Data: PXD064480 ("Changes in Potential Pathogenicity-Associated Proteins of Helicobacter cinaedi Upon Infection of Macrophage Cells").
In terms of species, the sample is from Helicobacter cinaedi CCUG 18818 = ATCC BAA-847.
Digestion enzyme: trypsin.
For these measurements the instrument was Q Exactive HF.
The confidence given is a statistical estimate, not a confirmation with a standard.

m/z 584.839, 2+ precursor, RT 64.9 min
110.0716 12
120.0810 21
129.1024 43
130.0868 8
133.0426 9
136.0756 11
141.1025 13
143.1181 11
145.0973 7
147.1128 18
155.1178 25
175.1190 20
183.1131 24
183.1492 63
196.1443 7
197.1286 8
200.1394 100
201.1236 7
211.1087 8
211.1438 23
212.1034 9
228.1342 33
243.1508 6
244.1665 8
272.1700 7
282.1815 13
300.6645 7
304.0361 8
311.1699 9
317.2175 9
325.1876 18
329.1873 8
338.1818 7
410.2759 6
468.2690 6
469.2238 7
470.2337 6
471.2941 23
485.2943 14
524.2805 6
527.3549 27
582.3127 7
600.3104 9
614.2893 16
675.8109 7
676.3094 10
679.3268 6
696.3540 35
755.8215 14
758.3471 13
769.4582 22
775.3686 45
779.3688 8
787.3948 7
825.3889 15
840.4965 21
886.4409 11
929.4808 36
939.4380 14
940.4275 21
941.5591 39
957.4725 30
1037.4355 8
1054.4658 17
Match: NITAGANPIAVK
Probability: 0.99
Mods: none | Monoisotopic mass: 1167.6612 Da | Share of listed intensity explained: 31% | Source protein: Chaperonin GroEL (groEL, A0AAI8QI73) | Position in protein: 105-116 | Species: Helicobacter cinaedi | Precursor neutral mass: 1167.663 Da | Stretches of unproven order: N1-I2, G5-N7, P8-I9, A10-V11
Fragment matches:
- 129.10: y1-H2O
- 130.09: y1-NH3
- 147.11: y1
- 200.14: a2
- 211.11: b2-NH3
- 228.13: b2
- 282.18: int(PIA)
- 311.17: b3-H2O
- 317.22: y3
- 325.19: int(NPI)
- 329.19: b3
- 527.35: y5
- 769.46: y8
- 840.50: y9